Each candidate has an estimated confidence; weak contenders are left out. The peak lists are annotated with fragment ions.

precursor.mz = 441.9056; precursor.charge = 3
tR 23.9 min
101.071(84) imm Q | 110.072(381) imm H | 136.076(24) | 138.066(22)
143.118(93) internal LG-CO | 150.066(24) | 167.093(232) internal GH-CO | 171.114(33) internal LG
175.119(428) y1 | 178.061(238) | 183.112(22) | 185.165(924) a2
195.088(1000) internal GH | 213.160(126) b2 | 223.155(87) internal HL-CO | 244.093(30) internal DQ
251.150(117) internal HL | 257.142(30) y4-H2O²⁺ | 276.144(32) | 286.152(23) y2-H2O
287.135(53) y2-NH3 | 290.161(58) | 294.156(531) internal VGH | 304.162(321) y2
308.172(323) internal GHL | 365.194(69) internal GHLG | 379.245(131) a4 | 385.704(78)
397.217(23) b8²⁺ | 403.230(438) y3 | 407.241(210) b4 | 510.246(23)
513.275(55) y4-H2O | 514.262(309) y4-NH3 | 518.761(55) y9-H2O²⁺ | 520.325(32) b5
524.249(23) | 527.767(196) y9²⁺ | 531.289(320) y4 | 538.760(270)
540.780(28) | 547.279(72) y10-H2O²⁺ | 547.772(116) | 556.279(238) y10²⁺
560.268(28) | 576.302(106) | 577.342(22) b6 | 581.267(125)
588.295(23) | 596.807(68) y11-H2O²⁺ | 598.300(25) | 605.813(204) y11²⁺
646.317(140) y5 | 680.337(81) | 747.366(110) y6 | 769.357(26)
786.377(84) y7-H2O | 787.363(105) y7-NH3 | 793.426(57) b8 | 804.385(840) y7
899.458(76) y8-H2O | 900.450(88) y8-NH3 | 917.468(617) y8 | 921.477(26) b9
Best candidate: LVGHLGTDQVER
ID confidence: secure, 99%
Other candidates: n/a
Modified residues: none | Chemical formula: C56H94N18O19 | Precursor error: +0.5 ppm | Explained intensity: 87% | Stretches of unproven order: none

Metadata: The sample originates from Frankia alni ACN14a. Sample details: strain: ACN14a. Digestion protease: trypsin. The instrument was Q Exactive.